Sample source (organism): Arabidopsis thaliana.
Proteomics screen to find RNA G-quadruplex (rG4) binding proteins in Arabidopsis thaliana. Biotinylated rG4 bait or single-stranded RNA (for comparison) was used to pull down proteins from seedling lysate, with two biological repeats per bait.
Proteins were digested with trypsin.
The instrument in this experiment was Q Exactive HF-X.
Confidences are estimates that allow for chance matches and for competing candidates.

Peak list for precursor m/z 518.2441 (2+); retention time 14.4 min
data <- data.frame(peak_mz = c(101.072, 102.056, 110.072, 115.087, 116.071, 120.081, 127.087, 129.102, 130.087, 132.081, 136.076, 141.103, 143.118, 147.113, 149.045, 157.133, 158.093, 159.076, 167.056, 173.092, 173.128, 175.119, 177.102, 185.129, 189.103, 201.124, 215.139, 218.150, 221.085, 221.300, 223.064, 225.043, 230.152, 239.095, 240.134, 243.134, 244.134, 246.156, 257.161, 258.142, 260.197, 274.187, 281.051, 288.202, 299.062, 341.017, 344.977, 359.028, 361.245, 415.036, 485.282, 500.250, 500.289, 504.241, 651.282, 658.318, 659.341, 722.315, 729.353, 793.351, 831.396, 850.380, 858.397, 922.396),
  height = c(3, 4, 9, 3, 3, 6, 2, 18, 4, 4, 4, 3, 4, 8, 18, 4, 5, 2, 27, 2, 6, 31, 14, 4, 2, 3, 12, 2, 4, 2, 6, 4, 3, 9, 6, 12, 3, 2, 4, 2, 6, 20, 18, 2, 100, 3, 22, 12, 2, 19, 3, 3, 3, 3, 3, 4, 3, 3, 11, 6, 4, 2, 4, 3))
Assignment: IEAAM[+15.9949]EEAR, probability 99%
PTMs: oxidation on M5
Error: +3.3 ppm
Measured neutral mass: 1034.474 Da
Residues whose order the peaks leave open: none
Assignments:
m/z 175.119: y1
m/z 215.139: a2
m/z 243.134: b2
m/z 729.353: y7-CH4SO
m/z 793.351: y7
m/z 158.093: y1-NH3
m/z 102.056: Imm-E
m/z 858.397: y8-CH4SO
m/z 658.318: y6-CH4SO
m/z 722.315: y6
m/z 504.241: y4
m/z 651.282: y5
m/z 922.396: y8
m/z 246.156: y2